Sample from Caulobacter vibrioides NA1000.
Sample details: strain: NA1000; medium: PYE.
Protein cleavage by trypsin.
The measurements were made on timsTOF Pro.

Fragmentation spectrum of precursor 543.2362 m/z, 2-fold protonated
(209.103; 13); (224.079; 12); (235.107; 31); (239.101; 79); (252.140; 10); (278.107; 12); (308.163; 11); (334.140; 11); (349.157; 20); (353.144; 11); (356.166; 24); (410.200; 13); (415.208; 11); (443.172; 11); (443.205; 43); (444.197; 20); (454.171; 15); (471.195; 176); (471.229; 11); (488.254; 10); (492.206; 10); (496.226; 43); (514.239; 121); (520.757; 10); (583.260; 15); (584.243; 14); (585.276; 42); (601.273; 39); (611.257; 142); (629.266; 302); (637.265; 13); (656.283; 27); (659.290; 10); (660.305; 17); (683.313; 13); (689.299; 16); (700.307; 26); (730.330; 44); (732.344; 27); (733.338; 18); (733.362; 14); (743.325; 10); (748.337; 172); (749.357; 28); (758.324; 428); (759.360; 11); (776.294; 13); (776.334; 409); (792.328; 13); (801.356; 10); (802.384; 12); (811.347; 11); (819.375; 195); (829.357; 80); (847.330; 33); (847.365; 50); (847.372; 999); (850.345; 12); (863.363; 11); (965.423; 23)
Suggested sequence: DFAHASFAYG 98%
PTMs: none; Calculated mass: 1084.4614 Da; Matched intensity: 77%; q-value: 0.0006; Source protein: Isocitrate dehydrogenase [NADP] (CCNA_02607, A0A0H3C9I5); Position in protein: 189-198; Species: Caulobacter vibrioides; Measured neutral mass: 1084.458 Da; Order not shown by the fragments: D1-A3, A5-S6, Y9-G10
Labelled peaks:
209.10  int. AH
235.11  a2
239.10  y2
334.14  b3
443.21  a4
471.20  b4
601.27  a6
611.26  b6-H2O
629.27  b6
748.34  a7
758.32  b7-H2O
776.33  b7
819.38  a8
829.36  b8-H2O
847.37  b8